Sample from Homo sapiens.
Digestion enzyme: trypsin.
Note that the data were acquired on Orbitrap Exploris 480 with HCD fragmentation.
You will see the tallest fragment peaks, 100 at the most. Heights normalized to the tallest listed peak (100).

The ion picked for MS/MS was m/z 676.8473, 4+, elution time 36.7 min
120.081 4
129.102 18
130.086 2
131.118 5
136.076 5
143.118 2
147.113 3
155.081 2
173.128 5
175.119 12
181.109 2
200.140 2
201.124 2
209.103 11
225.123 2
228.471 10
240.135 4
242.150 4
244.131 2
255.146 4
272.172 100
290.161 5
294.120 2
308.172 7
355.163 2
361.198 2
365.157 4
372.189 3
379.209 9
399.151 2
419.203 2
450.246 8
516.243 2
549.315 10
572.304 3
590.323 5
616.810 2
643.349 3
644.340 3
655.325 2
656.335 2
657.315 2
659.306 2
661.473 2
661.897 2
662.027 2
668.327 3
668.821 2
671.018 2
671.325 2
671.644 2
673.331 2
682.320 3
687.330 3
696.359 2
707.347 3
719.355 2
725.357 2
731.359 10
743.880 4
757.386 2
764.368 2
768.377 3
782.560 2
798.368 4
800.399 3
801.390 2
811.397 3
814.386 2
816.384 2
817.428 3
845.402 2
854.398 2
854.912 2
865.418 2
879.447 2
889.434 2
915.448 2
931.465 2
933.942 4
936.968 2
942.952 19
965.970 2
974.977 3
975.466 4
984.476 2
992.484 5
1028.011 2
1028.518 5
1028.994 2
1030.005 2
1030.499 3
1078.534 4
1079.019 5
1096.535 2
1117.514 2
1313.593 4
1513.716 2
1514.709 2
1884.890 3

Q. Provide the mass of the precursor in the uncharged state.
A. 2703.360 Da; that is (m/z − 1.00728) times 4.

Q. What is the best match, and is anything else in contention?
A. LQHAVPADDGTTRSPSIDSIQKDPR, 0.99

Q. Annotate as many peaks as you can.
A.
ion	m/z
y1	175.119
b2-NH3	225.123
b2	242.150
y2-NH3	255.146
y2	272.172
internal HAV	308.172
b3-H2O	361.198
internal QKD	372.189
b3	379.209
internal PADD	399.151
b4	450.246
b5	549.315
y5	643.349
b13-NH3++	673.331
y20+++	719.355
b14++	725.357
b18++	931.465
y17++	936.968
b19-H2O++	965.970
b19++	974.977
y19++	1030.005
y19++ isotope	1030.499
y20++	1078.534

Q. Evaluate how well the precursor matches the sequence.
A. The expected m/z is 676.8467, making the error +0.9 ppm.

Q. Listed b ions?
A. b2, b3, b4, b5, b14, b18 and b19.